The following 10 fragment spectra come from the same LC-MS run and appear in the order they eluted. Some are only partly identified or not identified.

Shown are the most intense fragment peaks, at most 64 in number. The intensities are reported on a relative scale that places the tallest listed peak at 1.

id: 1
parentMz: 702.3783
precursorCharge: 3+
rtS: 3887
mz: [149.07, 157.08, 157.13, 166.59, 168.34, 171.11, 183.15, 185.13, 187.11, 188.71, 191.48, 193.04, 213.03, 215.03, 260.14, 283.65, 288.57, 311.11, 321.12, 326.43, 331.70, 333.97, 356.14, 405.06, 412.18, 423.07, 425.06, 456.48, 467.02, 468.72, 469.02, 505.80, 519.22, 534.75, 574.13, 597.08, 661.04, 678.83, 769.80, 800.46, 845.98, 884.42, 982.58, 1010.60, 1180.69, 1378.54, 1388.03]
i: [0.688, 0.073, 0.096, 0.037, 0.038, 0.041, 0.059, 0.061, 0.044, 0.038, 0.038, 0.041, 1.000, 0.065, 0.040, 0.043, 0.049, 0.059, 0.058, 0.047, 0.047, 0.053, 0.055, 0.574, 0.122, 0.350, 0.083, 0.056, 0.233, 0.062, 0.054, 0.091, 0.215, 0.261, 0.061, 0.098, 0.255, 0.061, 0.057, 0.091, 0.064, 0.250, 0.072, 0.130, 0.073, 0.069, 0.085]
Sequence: ALAYM(+15.99)GLEAGTPITAIRPDK picked at isotope +1 (prob. 50%)
Fragment matches:
157.13,a2
185.13,b2
505.80,y9^2
800.46,y7
1010.60,y9

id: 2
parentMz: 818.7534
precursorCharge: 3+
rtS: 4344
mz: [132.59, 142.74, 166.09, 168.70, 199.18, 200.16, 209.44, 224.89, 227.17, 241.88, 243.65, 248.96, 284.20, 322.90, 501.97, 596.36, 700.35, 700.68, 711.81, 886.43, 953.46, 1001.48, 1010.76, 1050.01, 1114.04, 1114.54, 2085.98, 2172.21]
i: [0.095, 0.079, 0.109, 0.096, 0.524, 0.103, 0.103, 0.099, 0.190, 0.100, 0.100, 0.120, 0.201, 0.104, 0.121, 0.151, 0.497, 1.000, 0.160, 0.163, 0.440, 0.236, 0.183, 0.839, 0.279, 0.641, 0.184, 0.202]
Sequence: LIGAPPGYVGYDEGGYLTEAVRR picked at isotope +1 (prob. 60%)
Fragment matches:
199.18,a2
227.17,b2
284.20,b3
1001.48,y18^2
1050.01,y19^2
1114.04,y21^2
1114.54,y21^2 13C

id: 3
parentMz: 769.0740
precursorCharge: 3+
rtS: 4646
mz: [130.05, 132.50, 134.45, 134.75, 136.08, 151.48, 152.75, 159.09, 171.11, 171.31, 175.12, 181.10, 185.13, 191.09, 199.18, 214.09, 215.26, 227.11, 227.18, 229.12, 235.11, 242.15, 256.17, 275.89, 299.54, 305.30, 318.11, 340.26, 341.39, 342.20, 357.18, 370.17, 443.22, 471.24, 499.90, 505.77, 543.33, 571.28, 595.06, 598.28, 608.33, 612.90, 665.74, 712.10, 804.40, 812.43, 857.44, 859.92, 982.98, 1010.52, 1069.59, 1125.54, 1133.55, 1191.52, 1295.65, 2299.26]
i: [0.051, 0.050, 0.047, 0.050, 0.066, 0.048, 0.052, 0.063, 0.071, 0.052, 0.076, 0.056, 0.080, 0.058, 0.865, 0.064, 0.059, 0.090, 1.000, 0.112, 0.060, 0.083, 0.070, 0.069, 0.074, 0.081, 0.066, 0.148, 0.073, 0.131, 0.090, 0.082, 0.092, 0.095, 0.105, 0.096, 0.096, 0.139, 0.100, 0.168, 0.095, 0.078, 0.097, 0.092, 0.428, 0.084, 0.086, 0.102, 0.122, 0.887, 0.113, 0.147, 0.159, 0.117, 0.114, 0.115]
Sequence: ILILDEPTNGLDPTQIQHMR picked at isotope +1 (prob. 99%)
Fragment matches:
171.11,int(GL)
175.12,y1
199.18,a2
227.18,b2
229.12,int(LD)
242.15,int(QI)
340.26,b3
342.20,int(ILD)
370.17,int(PTNG)
443.22,y3
471.24,int(ILDE)
505.77,y8^2
571.28,y4
598.28,int(PTNGLD)
804.40,y14^2
812.43,y6
859.92,y15-18^2
982.98,y17^2
1010.52,y8
1125.54,y9
1295.65,y11

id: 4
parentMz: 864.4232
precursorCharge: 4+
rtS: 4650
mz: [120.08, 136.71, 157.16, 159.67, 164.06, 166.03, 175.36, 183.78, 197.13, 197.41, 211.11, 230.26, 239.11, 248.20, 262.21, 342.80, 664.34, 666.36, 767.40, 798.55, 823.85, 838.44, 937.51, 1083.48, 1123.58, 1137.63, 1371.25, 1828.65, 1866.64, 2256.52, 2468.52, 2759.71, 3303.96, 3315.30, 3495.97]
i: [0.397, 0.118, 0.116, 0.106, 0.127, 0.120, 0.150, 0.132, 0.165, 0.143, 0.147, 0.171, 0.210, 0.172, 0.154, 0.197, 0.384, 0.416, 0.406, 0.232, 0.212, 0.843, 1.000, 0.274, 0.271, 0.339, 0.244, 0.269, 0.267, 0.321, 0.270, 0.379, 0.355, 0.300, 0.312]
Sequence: HTGPGTLSM(+15.99)ANAGPNTN(+0.98)GSQFFITVVATPHLDGK (prob. 45%); alternatively HTGPGTLSM(+15.99)ANAGPN(+0.98)TNGSQFFITVVATPHLDGK (prob. 10%)
Fragment matches for the leading candidate:
120.08,imm. F
239.11,b2
664.34,b7
666.36,y6
767.40,y7
838.44,y8
937.51,y9
1083.48,b11
1137.63,y11

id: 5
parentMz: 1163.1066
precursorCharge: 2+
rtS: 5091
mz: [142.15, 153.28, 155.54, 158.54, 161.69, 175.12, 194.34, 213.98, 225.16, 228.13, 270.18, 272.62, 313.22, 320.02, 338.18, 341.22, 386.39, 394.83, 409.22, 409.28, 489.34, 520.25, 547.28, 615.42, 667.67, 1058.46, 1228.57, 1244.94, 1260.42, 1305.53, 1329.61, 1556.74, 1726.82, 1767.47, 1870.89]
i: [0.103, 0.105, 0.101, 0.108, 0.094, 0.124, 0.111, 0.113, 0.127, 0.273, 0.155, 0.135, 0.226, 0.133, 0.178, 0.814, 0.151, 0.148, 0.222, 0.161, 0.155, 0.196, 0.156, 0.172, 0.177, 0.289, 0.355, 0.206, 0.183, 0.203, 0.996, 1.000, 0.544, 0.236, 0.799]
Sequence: IGVAIGSGIGGITGIENNYEAYR picked at isotope +1 (prob. 90%)
Fragment matches:
175.12,y1
228.13,int(GVA)
270.18,b3
313.22,a4
338.18,y2
341.22,b4
409.22,y3
520.25,y4-18
1058.46,y8
1228.57,y10
1329.61,y11
1556.74,y14
1870.89,y18

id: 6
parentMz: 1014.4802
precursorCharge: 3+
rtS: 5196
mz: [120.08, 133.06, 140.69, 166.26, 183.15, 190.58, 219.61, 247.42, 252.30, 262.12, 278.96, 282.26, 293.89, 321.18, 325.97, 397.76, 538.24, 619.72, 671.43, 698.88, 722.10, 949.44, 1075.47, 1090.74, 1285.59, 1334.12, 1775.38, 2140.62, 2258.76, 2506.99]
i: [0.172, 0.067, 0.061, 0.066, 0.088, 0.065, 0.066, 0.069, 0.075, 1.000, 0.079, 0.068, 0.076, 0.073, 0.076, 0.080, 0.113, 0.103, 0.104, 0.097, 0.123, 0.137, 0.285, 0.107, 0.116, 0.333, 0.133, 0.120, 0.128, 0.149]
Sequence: FNIPLSDDQLDATPFYKPPVDSEEM(+15.99)R picked at isotope +1 (prob. 35%); alternatively FNIPLSDDQ(+0.98)LDATPFYKPPVDSEEM(+15.99)R (prob. 25%)
A deamidated peptide is hard to tell from a heavier isotope of the unmodified one.
Fragment matches for the leading candidate:
120.08,imm. F
262.12,b2
538.24,y9^2
949.44,y16^2
1075.47,y9

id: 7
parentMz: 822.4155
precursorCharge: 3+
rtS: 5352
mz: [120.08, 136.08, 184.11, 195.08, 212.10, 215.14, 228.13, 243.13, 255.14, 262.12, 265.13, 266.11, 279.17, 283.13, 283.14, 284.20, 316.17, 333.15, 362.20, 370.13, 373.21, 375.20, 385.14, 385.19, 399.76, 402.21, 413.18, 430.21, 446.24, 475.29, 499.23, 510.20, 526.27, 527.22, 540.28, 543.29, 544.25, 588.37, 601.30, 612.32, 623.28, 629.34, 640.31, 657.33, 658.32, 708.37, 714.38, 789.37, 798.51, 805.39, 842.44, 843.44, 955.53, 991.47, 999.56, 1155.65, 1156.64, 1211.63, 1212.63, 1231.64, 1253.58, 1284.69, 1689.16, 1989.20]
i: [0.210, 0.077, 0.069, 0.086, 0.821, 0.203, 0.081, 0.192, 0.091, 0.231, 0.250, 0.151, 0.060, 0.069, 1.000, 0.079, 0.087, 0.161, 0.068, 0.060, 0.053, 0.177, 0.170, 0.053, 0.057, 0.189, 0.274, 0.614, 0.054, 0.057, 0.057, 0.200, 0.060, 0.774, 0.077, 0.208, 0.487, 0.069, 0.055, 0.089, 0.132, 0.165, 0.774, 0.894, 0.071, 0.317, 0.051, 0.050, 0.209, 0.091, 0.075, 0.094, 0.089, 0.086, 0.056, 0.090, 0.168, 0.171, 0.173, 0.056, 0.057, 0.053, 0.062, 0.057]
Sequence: MRDFVDQVYVPDTLAIAGYYK picked at isotope +1 (prob. 55%)
Fragment matches:
120.08,imm. F
136.08,imm. Y
601.30,y5
714.38,y6
842.44,y15-17^2
991.47,b8
999.56,y9
1211.63,y11
1212.63,y11 13C
1253.58,b10

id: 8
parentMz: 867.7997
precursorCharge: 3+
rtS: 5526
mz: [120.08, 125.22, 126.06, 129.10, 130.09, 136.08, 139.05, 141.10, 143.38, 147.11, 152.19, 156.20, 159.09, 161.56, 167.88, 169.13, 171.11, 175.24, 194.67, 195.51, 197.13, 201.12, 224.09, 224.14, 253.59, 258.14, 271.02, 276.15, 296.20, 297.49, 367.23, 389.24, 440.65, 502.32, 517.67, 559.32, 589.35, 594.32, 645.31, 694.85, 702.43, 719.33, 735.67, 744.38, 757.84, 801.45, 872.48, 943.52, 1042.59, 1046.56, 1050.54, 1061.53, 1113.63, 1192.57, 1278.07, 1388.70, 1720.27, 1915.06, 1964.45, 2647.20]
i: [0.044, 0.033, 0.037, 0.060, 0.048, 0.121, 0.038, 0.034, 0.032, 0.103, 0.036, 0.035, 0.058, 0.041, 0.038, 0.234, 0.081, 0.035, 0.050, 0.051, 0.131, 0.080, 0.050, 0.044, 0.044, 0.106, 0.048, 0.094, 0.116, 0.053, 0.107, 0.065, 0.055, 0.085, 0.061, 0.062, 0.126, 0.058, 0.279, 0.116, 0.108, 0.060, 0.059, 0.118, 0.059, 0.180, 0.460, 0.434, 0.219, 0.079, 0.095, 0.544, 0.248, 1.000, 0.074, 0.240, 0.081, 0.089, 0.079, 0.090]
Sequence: HGPLALIDEDMPVVAVAANNALLEK picked at isotope +1 (prob. 99%)
Fragment matches:
129.10,y1-18
130.09,y1-17
147.11,y1
169.13,int(PV-28)
171.11,int(VA)
197.13,int(PV)
258.14,y2-18
276.15,y2
296.20,int(PVV)
367.23,int(PVVA)
389.24,y3
502.32,y4
589.35,b6
645.31,b12^2
694.85,b13^2
702.43,b7
744.38,b14^2
801.45,y7
872.48,y8
943.52,y9
1042.59,y10
1061.53,b10
1113.63,y11
1192.57,b11
1388.70,b13

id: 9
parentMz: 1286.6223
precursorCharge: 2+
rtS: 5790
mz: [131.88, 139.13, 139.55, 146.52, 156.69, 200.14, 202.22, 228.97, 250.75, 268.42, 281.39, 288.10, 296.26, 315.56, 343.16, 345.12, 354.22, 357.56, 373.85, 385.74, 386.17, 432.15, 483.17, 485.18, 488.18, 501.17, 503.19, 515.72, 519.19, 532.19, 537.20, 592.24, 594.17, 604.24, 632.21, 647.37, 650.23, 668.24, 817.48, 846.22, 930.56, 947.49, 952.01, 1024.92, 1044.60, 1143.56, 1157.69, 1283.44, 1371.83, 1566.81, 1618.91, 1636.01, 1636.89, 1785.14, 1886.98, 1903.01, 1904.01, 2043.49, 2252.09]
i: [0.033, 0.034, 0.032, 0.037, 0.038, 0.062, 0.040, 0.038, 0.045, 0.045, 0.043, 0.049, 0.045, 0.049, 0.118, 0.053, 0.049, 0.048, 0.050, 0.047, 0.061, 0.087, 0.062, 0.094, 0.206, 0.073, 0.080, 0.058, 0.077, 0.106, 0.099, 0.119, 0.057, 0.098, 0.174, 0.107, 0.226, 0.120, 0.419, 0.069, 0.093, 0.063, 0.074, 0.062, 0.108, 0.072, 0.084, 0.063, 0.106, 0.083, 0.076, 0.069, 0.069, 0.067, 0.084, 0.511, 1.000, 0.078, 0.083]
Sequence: SGSAM(+15.99)SMPGMMDTILNLGLNATTLK picked at isotope +2 (prob. 90%)
Fragment matches:
386.17,b5-64
432.15,b5-18
519.19,b6-18
532.19,int(PGMMD)
537.20,b6
604.24,b7-64
647.37,y6
650.23,b7-18
668.24,b7
817.48,y8
930.56,y9
952.01,y18^2
1044.60,y10
1157.69,y11
1371.83,y13
1903.01,y18
1904.01,y18 13C

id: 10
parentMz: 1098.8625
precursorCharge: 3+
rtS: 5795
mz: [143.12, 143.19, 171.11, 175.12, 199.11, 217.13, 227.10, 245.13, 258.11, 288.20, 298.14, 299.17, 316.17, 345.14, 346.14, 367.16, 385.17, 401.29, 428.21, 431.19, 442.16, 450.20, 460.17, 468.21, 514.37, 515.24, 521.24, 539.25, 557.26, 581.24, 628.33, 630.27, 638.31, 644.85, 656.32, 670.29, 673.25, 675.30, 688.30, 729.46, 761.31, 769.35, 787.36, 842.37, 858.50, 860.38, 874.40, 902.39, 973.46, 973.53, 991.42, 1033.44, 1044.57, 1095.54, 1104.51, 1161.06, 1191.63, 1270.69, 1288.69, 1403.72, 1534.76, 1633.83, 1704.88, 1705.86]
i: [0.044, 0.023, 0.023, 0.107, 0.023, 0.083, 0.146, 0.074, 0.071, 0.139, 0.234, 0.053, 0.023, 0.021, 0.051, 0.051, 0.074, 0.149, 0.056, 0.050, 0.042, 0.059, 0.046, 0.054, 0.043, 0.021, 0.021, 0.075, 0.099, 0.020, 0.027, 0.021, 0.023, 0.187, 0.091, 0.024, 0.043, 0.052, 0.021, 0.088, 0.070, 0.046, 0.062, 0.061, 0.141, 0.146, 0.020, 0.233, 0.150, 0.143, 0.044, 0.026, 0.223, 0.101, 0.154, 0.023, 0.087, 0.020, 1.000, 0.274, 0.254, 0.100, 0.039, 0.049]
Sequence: GIQESDMVLMPEASTAVMDPFADENTLIIR picked at isotope +1 (prob. 99%)
Fragment matches:
143.12,a2
171.11,b2
175.12,y1
199.11,int(PE-28)
217.13,int(PF-28)
227.10,int(PE)
245.13,int(PF)
258.11,int(QE)
288.20,y2
298.14,int(PEA)
299.17,b3
316.17,int(PFA)
345.14,int(QES)
346.14,int(DMV)
385.17,int(PEAS)
401.29,y3
428.21,b4
431.19,int(DPFA)
460.17,int(QESD)
514.37,y4
515.24,b5
557.26,int(PEASTA)
630.27,b6
644.85,y11^2
729.46,y6
761.31,b7
842.37,b8-18
858.50,y7
860.38,b8
973.46,b9
973.53,y8
1044.57,y9
1095.54,y20^2
1104.51,b10
1161.06,y21^2
1191.63,y10
1270.69,y11-18
1288.69,y11
1403.72,y12
1534.76,y13
1633.83,y14
1704.88,y15

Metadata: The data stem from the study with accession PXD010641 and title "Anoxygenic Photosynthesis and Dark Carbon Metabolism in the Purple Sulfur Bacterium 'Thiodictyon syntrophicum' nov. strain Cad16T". The sample was prepared from Candidatus Thiodictyon syntrophicum str. Cad16. Purple sulfur bacterium str. Cad16T cultures were incubated in dialysis bags in the Lake Cadagno chemocline for three months. Samples were taken during day (light) and night (dark) to compare the proteome by label-free quantitative proteomics. Proteins were subjected to digestion with trypsin. Instrument = Q Exactive; fragmentation = HCD.